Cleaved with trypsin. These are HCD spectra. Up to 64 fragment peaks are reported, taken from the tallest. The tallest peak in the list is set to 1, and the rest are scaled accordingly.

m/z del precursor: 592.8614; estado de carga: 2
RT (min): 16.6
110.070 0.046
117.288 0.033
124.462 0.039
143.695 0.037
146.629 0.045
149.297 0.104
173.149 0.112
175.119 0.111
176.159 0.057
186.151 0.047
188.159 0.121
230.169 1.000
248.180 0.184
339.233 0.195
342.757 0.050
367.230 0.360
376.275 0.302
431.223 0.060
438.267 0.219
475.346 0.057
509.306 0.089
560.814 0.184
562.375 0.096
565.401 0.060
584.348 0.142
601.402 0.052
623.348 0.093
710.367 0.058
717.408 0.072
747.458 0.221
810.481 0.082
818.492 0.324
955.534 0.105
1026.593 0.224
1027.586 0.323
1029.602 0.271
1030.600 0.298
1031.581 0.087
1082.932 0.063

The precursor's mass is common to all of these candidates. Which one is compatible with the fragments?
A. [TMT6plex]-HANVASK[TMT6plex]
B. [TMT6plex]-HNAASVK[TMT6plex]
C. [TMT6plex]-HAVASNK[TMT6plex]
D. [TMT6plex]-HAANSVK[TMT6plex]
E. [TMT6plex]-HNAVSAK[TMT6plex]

Option D. Tally of matched b and y ions: 5 for A, 7 for B, 5 for C, 10 for D and 3 for E.

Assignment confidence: 99%
Matched peaks: 110.07 immonium H | 230.17 cleaved tag | 339.23 a1 | 367.23 b1 | 376.28 y1 | 438.27 b2 | 475.35 y2 | 509.31 b3 | 562.38 y3 | 584.35 precursor-NH3++ | 623.35 b4 | 710.37 b5 | 747.46 y5 | 818.49 y6